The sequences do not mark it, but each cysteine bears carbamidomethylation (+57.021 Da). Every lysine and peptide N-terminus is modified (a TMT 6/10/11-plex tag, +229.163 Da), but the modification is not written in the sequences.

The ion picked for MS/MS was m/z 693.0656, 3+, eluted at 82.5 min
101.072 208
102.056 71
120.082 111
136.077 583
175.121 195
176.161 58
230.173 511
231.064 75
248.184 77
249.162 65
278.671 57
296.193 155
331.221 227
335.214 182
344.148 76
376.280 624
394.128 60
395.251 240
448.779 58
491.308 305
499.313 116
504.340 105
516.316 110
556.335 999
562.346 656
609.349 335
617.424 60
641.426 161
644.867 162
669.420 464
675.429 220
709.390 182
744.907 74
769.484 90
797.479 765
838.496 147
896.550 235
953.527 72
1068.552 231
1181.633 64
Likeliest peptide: TPAGLQVLN(+0.98)DYLADK (prob. 99%)
PTMs: deamidation on N9
Formula: C88[13C]8H155N19[15N]2O29
Monoisotopic mass: 2076.1509 Da
Precursor mass error: +11.6 ppm
Order not shown by the fragments: P2-A3
Peak assignments: 101.072 is Q immonium; 136.077 is Y immonium; 230.173 is whole tag; 231.064 is internal-N(+0.98)D; 331.221 is b_1+; 344.148 is internal-LN(+0.98)D; 376.280 is y_1+; 394.128 is internal-N(+0.98)DY; 491.308 is y_2+; 499.313 is b_3+; 556.335 is b_4+; 562.346 is y_3+; 641.426 is a_5+; 669.420 is b_5+; 675.429 is y_4+; 769.484 is a_6+; 797.479 is b_6+; 838.496 is y_5+; 896.550 is b_7+; 953.527 is y_6+; 1068.552 is y_7+; 1181.633 is y_8+

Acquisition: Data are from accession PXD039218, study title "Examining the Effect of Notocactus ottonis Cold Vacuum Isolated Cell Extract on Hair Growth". Sample details: organism: Mus musculus; material: skin; treatment: vehicle (propylene glycol, ethanol, water); time: 1 week; fraction: 4. Peptides were generated by digestion with trypsin. Spectra from Q Exactive, fragmentation method HCD.